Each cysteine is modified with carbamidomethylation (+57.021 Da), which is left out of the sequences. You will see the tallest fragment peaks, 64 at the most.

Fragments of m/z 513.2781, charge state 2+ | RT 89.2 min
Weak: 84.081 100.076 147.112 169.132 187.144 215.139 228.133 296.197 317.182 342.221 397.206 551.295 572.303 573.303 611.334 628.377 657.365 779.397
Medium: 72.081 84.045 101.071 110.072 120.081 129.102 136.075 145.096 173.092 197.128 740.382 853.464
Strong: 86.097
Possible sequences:
  ATIETISYK (prob. 0.99)
Elemental formula: C46H76N10O16 | Theoretical neutral mass: 1024.5441 Da | Matched intensity: 66% | Protein match: HTH tetR-type domain-containing protein (PP_1941, Q88LJ1) | Protein positions: 27-35 | Order not fixed by the main ion series: A1-T2, T5-I6, S7-Y8
Peaks accounted for: Imm-E-H2O (84.045), Imm-K-NH3 (84.081), Imm-L/I (86.097), y(1)-H2O (129.102), Imm-Y (136.075), a(2) (145.096), y(1) (147.112), b(2) (173.092), internal-TI-CO (187.144), internal-TI-H2O (197.128), internal-TI (215.139), y(3) (397.206), y(5) (611.334), y(6) (740.382), y(7) (853.464)

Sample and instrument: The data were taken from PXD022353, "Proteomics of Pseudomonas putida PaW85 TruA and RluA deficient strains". Taxon: Pseudomonas putida KT2440. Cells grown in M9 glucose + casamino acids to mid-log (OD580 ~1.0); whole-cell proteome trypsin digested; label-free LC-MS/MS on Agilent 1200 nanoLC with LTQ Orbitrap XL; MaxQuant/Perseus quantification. Experimental condition: strain: PaW85 (KT2440 isogenic); material: whole cells; genotype: truA deletion; medium: M9 glucose + casamino acids; time: mid-log phase. The digesting enzyme was trypsin. Data were collected on LTQ Orbitrap XL.